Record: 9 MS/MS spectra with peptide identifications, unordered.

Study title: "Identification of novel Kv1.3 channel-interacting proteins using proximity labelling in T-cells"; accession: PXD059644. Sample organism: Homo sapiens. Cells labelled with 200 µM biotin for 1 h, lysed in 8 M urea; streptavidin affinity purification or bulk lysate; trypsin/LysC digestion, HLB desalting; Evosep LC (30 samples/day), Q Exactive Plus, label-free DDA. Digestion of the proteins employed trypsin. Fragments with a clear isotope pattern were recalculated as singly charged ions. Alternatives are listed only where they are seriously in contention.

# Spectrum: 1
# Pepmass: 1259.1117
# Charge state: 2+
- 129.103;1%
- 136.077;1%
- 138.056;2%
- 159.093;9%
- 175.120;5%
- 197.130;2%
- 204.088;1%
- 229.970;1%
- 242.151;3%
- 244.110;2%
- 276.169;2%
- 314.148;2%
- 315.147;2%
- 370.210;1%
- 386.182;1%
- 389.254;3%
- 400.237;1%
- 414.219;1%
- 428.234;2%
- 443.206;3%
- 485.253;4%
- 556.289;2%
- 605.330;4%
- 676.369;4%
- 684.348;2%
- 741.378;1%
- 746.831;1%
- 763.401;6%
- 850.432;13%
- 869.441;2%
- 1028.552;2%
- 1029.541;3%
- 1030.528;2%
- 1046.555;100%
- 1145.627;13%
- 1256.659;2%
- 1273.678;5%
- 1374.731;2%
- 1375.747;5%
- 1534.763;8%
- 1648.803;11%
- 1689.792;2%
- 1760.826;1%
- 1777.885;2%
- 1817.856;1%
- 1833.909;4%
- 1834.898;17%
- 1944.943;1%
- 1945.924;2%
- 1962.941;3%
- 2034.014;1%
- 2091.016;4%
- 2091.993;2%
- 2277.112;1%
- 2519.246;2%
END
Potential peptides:
1. AAVWGAQGQNC[+57.0215]TQVPVSSASELTR (confidence 99%)
Annotated peaks:
159.093  immonium W
175.120  y1
197.130  internal-VP
242.151  b3
244.110  internal-WG
276.169  y2
314.148  internal-QGQ
315.147  internal-WGA
389.254  y3
400.237  a4
414.219  internal-AVWG
428.234  b4
443.206  internal-WGAQ
485.253  b5
556.289  b6
605.330  y5
676.369  y6
684.348  b7
741.378  b8
763.401  y7
850.432  y8
869.441  b9
1028.552  y10-H2O
1029.541  y10-NH3
1046.555  y10
1145.627  y11
1256.659  y12-NH3
1273.678  y12
1374.731  y13
1534.763  y14
1648.803  y15
1833.909  y17
1944.943  y18-NH3

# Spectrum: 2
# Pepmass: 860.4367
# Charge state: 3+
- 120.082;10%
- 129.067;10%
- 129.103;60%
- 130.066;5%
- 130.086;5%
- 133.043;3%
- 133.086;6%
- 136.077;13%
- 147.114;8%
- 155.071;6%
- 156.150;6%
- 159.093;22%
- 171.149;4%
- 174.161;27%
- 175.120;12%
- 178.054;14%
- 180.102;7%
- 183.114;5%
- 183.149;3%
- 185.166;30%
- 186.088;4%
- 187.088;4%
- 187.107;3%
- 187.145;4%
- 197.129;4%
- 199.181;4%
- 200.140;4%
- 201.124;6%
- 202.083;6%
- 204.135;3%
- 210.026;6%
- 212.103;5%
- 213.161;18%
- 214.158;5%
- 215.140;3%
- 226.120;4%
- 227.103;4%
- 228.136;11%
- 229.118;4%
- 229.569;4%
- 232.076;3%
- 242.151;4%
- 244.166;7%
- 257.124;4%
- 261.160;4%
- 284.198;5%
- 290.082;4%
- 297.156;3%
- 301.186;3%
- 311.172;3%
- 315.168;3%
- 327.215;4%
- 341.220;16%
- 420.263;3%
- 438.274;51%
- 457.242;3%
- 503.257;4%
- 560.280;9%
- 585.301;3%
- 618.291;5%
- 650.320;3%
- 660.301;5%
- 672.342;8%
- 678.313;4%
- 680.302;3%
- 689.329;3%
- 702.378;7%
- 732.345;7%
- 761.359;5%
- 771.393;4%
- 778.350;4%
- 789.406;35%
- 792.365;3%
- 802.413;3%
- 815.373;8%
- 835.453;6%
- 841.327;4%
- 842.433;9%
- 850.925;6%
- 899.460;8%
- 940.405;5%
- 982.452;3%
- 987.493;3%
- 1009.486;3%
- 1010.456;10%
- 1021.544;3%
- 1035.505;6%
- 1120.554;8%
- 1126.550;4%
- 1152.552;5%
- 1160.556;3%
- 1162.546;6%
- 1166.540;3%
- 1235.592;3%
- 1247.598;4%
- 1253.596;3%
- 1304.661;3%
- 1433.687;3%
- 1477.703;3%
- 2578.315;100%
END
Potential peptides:
1. LVAC[+57.0215]AQSGHEVTLSNLNLSM[+15.9949]PPPK (confidence 90%)
Annotated peaks:
129.103  y1-H2O
130.086  y1-NH3
133.043  immonium C(cam)
147.114  y1
185.166  a2
213.161  b2
244.166  y2
284.198  b3
297.156  internal-LSN-H2O
315.168  internal-LSN
341.220  y3
420.263  y4-H2O
438.274  y4
585.301  y5
618.291  b12-H2O 2+
672.342  y6
899.460  y8
1152.552  b11
1235.592  b12-H2O
1253.596  b12

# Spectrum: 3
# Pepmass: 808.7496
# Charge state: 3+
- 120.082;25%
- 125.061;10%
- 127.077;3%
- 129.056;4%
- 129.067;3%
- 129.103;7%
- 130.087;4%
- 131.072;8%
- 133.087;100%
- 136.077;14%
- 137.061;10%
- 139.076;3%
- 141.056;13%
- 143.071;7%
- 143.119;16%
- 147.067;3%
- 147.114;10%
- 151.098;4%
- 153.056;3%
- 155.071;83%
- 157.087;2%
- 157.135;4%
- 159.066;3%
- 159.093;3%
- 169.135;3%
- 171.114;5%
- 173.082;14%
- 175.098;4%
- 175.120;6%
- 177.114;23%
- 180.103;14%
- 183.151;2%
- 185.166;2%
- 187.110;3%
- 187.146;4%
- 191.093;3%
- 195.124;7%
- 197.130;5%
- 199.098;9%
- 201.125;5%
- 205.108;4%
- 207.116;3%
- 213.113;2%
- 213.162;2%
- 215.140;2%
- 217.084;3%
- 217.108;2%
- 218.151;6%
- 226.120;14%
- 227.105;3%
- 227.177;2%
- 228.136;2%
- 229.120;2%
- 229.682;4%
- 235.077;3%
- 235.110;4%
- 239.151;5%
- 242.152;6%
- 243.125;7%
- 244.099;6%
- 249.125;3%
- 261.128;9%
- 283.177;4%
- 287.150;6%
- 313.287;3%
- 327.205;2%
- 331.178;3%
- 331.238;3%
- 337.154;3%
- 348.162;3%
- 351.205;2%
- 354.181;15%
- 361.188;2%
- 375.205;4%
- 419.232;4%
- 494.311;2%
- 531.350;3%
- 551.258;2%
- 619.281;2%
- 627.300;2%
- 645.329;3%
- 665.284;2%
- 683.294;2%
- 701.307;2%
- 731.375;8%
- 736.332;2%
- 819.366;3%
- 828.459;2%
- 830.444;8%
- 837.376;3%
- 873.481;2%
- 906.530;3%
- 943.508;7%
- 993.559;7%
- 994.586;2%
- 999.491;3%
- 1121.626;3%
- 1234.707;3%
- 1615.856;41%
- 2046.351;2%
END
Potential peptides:
1. LM[+15.9949]SSSVDTPQQLQSVFESLIAK (confidence 90%)
Annotated peaks:
120.082  immonium F
129.103  y1-H2O
130.087  y1-NH3
147.114  y1
197.130  b2-CH4SO
201.125  y2-NH3
218.151  y2
261.128  b2
331.238  y3
348.162  b3
531.350  y5
736.332  b7
819.366  b8-H2O
837.376  b8
906.530  y8
943.508  y17-NH3 2+
993.559  y9
1121.626  y10
1234.707  y11

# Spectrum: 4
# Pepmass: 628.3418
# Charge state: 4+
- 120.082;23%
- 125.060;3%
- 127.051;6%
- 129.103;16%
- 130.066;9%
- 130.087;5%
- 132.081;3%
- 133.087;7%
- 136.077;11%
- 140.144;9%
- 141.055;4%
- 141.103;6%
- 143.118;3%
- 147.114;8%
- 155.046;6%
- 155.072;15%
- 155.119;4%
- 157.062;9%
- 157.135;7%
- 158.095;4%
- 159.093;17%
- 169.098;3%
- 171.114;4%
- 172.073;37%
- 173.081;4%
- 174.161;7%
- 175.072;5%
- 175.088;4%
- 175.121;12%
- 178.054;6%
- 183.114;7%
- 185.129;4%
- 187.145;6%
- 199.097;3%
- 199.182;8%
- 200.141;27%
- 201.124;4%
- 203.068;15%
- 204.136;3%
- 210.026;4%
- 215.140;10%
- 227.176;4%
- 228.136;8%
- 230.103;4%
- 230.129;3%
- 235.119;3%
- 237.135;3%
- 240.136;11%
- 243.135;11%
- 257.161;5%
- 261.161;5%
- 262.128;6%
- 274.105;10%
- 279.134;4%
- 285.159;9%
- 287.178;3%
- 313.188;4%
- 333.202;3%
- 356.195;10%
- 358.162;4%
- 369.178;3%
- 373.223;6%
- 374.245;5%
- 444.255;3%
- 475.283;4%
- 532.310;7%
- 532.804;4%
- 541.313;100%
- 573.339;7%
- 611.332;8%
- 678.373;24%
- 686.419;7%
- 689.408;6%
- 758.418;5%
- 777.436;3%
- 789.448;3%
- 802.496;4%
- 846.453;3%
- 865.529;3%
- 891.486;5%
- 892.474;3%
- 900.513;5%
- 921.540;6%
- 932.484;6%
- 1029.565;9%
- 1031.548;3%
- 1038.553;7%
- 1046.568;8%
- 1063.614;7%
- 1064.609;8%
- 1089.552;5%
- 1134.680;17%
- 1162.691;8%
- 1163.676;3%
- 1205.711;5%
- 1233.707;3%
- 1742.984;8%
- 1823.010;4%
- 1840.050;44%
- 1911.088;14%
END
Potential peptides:
1. GNLEWAPPRPQIIFNVHPAPTR (confidence 99%)
Annotated peaks:
120.082  immonium F
141.103  internal-AP-CO
155.046  b2-NH3
158.095  y1-NH3
159.093  immonium W
169.098  internal-AP
172.073  b2
175.121  y1
199.182  internal-II-CO
200.141  internal-NL-CO
215.140  internal-LE-CO
227.176  internal-II
228.136  internal-NL
235.119  internal-HP
237.135  internal-VH
243.135  internal-LE
257.161  a3
261.161  internal-IF
285.159  b3
356.195  y3-NH3
373.223  y3
374.245  internal-IIF
444.255  y4
541.313  y5
678.373  y6
777.436  y7
891.486  y8
1038.553  y9
1742.984  y15
1823.010  y16-NH3
1840.050  y16
1911.088  y17

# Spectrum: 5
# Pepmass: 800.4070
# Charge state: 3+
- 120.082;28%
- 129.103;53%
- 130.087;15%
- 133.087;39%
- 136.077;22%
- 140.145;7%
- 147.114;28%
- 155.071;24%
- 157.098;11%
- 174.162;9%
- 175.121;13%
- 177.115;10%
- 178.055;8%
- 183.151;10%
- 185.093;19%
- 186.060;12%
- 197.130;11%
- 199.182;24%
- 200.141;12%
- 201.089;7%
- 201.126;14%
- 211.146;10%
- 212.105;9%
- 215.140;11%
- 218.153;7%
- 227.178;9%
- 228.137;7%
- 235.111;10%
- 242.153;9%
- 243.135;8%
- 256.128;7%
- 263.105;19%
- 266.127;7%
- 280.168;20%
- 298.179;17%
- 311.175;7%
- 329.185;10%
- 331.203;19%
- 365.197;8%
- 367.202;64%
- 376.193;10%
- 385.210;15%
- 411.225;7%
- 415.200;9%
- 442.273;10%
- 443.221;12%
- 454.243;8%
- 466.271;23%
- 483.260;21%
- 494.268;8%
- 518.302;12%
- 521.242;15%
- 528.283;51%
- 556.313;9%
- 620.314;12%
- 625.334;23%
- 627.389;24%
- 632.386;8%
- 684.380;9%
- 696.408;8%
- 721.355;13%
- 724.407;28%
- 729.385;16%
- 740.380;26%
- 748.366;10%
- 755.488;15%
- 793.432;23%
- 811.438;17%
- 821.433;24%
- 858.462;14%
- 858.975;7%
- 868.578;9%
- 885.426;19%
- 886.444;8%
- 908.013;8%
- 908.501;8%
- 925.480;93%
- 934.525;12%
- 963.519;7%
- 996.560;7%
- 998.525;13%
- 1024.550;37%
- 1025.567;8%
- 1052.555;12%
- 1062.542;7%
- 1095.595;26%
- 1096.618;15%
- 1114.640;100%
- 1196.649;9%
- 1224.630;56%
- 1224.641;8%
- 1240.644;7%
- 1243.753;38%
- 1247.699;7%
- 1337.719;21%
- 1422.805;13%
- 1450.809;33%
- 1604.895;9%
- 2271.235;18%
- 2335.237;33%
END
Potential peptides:
1. REEIPVSNVAELLHQVSM[+15.9949]GM[+15.9949]K (confidence 99%)
Annotated peaks:
129.103  y1-H2O
130.087  y1-NH3
147.114  y1
256.128  b4-NH3 2+
365.197  internal-HQV
415.200  b3
454.243  b8-H2O 2+
521.242  y5-CH4SO
528.283  b4
620.314  y6-CH4SO
625.334  b5
696.408  a6
724.407  b6
793.432  b7-H2O
811.438  b7
858.462  b15 2+
908.013  b16 2+
925.480  b8
996.560  a9
998.525  y9-CH4SO
1024.550  b9
1095.595  b10
1224.630  b11
1240.644  y11-CH4SO
1337.719  b12
1422.805  a13
1450.809  b13

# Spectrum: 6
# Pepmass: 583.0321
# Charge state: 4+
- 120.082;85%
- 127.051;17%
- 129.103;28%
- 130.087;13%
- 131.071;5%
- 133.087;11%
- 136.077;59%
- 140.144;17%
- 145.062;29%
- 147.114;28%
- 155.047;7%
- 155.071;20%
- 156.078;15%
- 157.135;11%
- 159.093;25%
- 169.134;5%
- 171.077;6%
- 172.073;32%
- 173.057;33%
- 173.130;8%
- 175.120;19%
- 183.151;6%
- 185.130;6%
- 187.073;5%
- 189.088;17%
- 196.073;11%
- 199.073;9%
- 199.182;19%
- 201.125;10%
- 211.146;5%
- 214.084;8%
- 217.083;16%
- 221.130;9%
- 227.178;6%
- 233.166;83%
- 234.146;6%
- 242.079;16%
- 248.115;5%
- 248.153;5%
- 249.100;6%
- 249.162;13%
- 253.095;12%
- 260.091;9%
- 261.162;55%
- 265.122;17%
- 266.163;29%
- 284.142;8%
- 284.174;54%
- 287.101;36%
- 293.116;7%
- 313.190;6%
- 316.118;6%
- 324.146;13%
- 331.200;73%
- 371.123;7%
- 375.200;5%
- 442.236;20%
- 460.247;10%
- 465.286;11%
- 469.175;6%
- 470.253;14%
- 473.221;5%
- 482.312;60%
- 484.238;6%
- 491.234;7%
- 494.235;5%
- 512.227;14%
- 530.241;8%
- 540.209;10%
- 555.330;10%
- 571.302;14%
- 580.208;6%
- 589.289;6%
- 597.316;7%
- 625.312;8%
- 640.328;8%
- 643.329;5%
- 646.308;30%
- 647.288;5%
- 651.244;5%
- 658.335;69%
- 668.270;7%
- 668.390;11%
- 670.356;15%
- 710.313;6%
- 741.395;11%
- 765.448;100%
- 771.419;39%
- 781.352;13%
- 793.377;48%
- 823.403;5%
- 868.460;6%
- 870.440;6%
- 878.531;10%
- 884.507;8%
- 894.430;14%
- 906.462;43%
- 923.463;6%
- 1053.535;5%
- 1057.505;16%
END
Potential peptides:
1. DGSEYLIQHDSEAIISTWHK (confidence 90%)
Annotated peaks:
129.103  y1-H2O
130.087  y1-NH3
136.077  immonium Y
145.062  a2
147.114  y1
155.047  b2-H2O
159.093  immonium W
173.057  b2
242.079  b3-H2O
260.091  b3
266.163  y2-H2O
284.174  y2
371.123  b4-H2O
470.253  y3
512.227  internal-STWH
571.302  y4
640.328  y5-H2O
658.335  y5
771.419  y6
884.507  y7

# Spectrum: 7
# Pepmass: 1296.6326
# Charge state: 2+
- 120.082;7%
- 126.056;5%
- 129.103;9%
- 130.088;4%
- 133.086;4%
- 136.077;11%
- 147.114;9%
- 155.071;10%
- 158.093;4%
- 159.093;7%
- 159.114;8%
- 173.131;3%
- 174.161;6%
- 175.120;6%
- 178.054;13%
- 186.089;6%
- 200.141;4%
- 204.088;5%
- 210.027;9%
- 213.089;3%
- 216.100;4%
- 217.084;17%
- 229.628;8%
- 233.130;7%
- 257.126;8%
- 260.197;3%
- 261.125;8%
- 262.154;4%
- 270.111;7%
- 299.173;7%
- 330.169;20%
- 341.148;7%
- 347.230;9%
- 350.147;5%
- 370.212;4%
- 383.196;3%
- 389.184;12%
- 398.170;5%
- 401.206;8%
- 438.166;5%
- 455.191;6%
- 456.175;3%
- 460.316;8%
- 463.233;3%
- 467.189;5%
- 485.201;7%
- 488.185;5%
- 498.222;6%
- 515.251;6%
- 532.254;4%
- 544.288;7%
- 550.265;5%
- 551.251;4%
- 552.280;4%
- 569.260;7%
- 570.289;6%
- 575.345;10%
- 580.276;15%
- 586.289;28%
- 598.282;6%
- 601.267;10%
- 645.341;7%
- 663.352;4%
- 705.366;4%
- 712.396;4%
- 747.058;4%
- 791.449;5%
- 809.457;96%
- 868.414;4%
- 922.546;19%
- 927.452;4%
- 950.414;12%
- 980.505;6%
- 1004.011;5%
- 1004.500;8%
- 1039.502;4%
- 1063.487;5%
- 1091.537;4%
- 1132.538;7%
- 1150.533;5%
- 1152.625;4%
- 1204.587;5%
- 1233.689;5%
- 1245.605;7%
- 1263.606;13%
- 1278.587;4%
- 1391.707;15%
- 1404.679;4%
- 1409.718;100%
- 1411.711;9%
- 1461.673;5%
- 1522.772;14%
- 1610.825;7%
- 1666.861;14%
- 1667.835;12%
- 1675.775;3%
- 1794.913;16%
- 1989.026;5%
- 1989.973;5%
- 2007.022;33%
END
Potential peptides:
1. SEIANAPDGAGSLPC[+57.0215]TELPHDLSLK (confidence 99%)
Annotated peaks:
129.103  y1-H2O
130.088  y1-NH3
147.114  y1
158.093  internal-AN-CO
186.089  internal-AN
213.089  internal-PD
216.100  internal-AGS
217.084  b2
257.126  internal-ANA
260.197  y2
270.111  internal-PDG
299.173  internal-IAN
330.169  b3
341.148  internal-APDG
347.230  y3
350.147  internal-PHD
370.212  internal-IANA
383.196  b4-H2O
398.170  internal-NAPD
401.206  b4
460.316  y4
463.233  internal-LPHD
485.201  internal-PDGAGS
488.185  internal-PC[+57.0215]TE
498.222  b5-NH3
515.251  b5
550.265  internal-PHDLS
569.260  b6-NH3
575.345  y5
586.289  b6
601.267  internal-PC[+57.0215]TEL
663.352  internal-PHDLSL
705.366  y12 2+
712.396  y6
791.449  y7-H2O
809.457  y7
922.546  y8
1004.011  y19 2+
1039.502  y20 2+
1152.625  y10
1263.606  b14-NH3
1391.707  y12-H2O
1409.718  y12
1666.861  y15
1794.913  y17
1989.026  y19-H2O
1989.973  y19-NH3
2007.022  y19

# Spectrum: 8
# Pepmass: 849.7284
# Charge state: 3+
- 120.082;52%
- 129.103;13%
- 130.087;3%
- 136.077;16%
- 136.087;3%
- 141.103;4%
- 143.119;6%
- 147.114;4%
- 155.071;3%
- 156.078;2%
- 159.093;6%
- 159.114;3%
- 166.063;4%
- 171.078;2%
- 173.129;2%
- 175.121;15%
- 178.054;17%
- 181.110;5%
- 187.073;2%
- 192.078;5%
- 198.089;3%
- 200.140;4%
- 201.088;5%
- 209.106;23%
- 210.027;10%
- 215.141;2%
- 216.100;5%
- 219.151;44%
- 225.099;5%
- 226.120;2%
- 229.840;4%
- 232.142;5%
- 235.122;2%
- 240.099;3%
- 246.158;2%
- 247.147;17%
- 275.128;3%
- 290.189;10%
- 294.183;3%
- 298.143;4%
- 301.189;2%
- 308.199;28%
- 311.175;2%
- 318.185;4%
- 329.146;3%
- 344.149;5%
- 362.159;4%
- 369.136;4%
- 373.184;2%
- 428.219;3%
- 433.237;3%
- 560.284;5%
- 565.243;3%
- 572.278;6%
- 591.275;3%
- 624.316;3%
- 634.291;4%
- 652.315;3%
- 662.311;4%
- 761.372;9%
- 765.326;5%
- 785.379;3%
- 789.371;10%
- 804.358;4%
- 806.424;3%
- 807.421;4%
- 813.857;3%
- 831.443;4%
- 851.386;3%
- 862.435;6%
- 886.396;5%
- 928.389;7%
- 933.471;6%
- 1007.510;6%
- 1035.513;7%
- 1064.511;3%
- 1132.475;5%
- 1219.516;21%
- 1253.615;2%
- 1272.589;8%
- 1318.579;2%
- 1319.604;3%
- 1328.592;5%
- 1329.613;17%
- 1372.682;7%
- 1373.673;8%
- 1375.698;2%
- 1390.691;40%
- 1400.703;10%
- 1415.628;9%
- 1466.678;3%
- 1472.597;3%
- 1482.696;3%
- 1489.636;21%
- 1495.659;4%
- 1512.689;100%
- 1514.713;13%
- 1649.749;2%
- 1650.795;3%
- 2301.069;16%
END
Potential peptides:
1. FVAEQVSHHPPVSGFYAEC[+57.0215]TER (confidence 99%)
Annotated peaks:
120.082  immonium F
136.077  immonium Y
175.121  y1
201.088  internal-AE
219.151  a2
225.099  internal-SH
235.122  internal-HP
247.147  b2
275.128  internal-HH
290.189  a3
294.183  internal-PPV
318.185  b3
329.146  internal-AEQ
344.149  internal-SHH-H2O
362.159  internal-SHH
428.219  internal-VAEQ
565.243  y4
765.326  y6
928.389  y7
1007.510  a9
1035.513  b9
1132.475  y9
1219.516  y10
1318.579  y11
1415.628  y12
1495.659  y13-NH3
1512.689  y13
1649.749  y14
2301.069  y20

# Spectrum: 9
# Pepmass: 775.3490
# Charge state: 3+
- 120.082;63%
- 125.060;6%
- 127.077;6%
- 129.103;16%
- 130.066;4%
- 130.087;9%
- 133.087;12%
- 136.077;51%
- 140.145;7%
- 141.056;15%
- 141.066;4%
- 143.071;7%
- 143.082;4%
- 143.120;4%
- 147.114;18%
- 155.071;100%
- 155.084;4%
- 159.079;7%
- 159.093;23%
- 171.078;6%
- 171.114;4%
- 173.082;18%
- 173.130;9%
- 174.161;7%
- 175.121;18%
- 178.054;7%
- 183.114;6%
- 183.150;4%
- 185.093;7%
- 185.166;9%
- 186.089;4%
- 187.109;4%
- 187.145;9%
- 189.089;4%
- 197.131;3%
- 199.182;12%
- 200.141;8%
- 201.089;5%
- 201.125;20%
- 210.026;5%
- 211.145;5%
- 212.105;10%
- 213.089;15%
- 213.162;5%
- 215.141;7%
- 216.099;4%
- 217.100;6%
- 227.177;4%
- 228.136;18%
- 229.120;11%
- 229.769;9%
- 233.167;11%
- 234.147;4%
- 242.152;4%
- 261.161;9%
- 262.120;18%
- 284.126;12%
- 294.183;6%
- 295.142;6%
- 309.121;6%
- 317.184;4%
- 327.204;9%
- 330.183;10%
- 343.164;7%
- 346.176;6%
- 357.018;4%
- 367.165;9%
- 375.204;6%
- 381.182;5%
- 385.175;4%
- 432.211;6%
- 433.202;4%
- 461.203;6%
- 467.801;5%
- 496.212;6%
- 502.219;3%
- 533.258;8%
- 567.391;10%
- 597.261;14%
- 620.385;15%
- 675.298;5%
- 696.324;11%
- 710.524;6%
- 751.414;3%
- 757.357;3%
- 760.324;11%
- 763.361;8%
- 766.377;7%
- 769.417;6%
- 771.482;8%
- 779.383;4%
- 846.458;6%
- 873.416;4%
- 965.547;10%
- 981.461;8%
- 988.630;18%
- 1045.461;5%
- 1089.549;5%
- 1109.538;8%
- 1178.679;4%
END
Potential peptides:
1. FNLDLYPDATEGDLYTDM[+15.9949]SK (confidence 99%)
Annotated peaks:
120.082  immonium F
129.103  y1-H2O
130.087  y1-NH3
136.077  immonium Y
147.114  y1
234.147  y2
262.120  b2
284.126  internal-PDA
317.184  y3-CH4SO
343.164  internal-NLD
375.204  b3
381.182  y3
385.175  internal-PDAT
432.211  y4-CH4SO
496.212  y4
533.258  y5-CH4SO
597.261  y5
696.324  y6-CH4SO
760.324  y6
766.377  b6
873.416  y7
981.461  y9-CH4SO
1045.461  y9